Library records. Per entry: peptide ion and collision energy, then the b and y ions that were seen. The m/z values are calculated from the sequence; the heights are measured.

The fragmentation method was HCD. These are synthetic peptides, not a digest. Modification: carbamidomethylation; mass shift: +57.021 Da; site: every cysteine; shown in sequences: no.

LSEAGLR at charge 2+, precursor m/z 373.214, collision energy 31
* 175.119 (13) = y1
* 201.123 (11) = b2
* 288.203 (1) = y2
* 330.166 (1) = b3
* 345.224 (13) = y3
* 416.262 (42) = y4
* 458.225 (1) = b5
* 545.304 (58) = y5
* 632.336 (100) = y6

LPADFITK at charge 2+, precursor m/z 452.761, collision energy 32
* 147.113 (9) = y1
* 211.144 (4) = b2
* 248.160 (17) = y2
* 282.181 (1) = b3
* 361.245 (5) = y3
* 396.219 (100) = y7(2+)
* 397.208 (1) = b4
* 508.313 (11) = y4
* 544.277 (10) = b5
* 623.340 (18) = y5
* 657.361 (1) = b6
* 694.377 (44) = y6
* 791.430 (31) = y7

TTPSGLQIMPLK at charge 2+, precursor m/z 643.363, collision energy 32
* 147.113 (15) = y1
* 203.103 (21) = b2
* 260.197 (3) = y2
* 357.250 (38) = y3
* 488.290 (18) = y4
* 542.315 (100) = y10(2+)
* 592.839 (3) = y11(2+)
* 601.374 (7) = y5
* 729.433 (13) = y6
* 842.517 (4) = y7
* 899.538 (24) = y8
* 986.570 (37) = y9
* 1083.623 (47) = y10

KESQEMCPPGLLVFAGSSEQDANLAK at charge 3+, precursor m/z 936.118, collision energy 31
* 147.113 (47) = y1
* 258.145 (13) = b2
* 445.277 (13) = y4
* 516.314 (26) = y5
* 572.742 (21) = b10(2+)
* 629.284 (36) = b11(2+)
* 669.320 (18) = y13(2+)
* 685.826 (35) = b12(2+)
* 733.319 (18) = b6
* 759.400 (37) = y7
* 888.442 (38) = y8
* 893.349 (81) = b7
* 957.502 (26) = y19(2+)
* 975.474 (35) = y9
* 1062.506 (33) = y10
* 1119.528 (100) = y11
* 1144.476 (30) = b10
* 1190.565 (39) = y12
* 1257.560 (37) = b11
* 1337.633 (48) = y13
* 1370.644 (38) = b12
* 1469.713 (20) = b13

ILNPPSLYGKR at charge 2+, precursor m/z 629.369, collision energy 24
* 175.119 (6) = y1
* 227.175 (30) = b2
* 341.218 (25) = b3
* 360.235 (3) = y3
* 410.737 (8) = y7(2+)
* 438.271 (3) = b4
* 459.264 (100) = y8(2+)
* 516.285 (95) = y9(2+)
* 572.827 (11) = y10(2+)
* 723.415 (5) = y6
* 820.468 (17) = y7
* 917.520 (72) = y8
* 1031.563 (29) = y9

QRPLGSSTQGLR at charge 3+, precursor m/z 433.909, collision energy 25
* 175.119 (15) = y1
* 237.145 (6) = y4(2+)
* 248.156 (5) = b4(2+)
* 276.666 (10) = b5(2+)
* 285.167 (14) = b2
* 287.669 (18) = y5(2+)
* 288.203 (5) = y2
* 320.182 (14) = b6(2+)
* 331.185 (6) = y6(2+)
* 345.224 (97) = y3
* 363.698 (5) = b7(2+)
* 374.701 (2) = y7(2+)
* 382.220 (7) = b3
* 414.222 (4) = b8(2+)
* 473.283 (100) = y4
* 478.251 (1) = b9(2+)
* 495.304 (14) = b4
* 506.762 (1) = b10(2+)
* 508.280 (4) = y10(2+)
* 552.325 (43) = b5
* 574.331 (52) = y5
* 586.331 (4) = y11(2+)
* 639.357 (37) = b6
* 661.363 (29) = y6
* 726.389 (21) = b7
* 748.395 (5) = y7
* 805.416 (10) = y8
* 827.437 (9) = b8
* 1015.553 (1) = y10

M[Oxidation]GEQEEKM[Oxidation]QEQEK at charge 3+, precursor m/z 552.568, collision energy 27
* 147.113 (11) = y1
* 205.064 (19) = b2
* 276.155 (2) = y2
* 334.107 (16) = b3
* 404.214 (9) = y3
* 404.679 (10) = y6(2+)
* 462.165 (3) = b4
* 468.726 (25) = y7(2+)
* 533.248 (57) = y8(2+)
* 533.257 (57) = y4
* 591.208 (3) = b5
* 597.769 (34) = y9(2+)
* 626.745 (3) = b10(2+)
* 661.315 (12) = y5
* 661.798 (61) = y10(2+)
* 720.250 (4) = b6
* 726.320 (41) = y11(2+)
* 754.830 (100) = y12(2+)
* 808.351 (19) = y6
* 848.345 (4) = b7

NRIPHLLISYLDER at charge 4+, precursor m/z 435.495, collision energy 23
* 175.119 (16) = y1
* 266.640 (16) = y4(2+)
* 304.162 (38) = y2
* 309.677 (4) = b5(2+)
* 366.219 (18) = b6(2+)
* 419.188 (100) = y3
* 422.761 (45) = b7(2+)
* 479.303 (41) = b8(2+)
* 522.288 (5) = b13(3+)
* 522.819 (75) = b9(2+)
* 532.273 (43) = y4
* 604.351 (13) = b10(2+)
* 618.347 (3) = b5
* 695.336 (5) = y5

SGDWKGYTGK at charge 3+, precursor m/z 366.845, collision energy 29
* 145.061 (36) = b2
* 147.113 (24) = y1
* 204.134 (34) = y2
* 260.088 (10) = b3
* 305.182 (39) = y3
* 327.184 (9) = y6(2+)
* 420.224 (32) = y7(2+)
* 468.245 (10) = y4
* 477.738 (9) = y8(2+)
* 506.248 (19) = y9(2+)
* 525.267 (100) = y5
* 653.362 (53) = y6
* 839.441 (6) = y7

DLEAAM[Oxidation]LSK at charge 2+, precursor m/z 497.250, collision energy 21
* 147.113 (4) = y1
* 229.118 (56) = b2
* 234.145 (7) = y2
* 283.154 (1) = y5(2+)
* 347.229 (5) = y3
* 358.161 (23) = b3
* 383.194 (7) = y7(2+)
* 429.198 (7) = b4
* 439.736 (4) = y8(2+)
* 494.264 (7) = y4
* 500.235 (2) = b5
* 565.301 (24) = y5
* 636.339 (60) = y6
* 647.271 (2) = b6
* 760.355 (3) = b7
* 765.381 (100) = y7
* 847.387 (2) = b8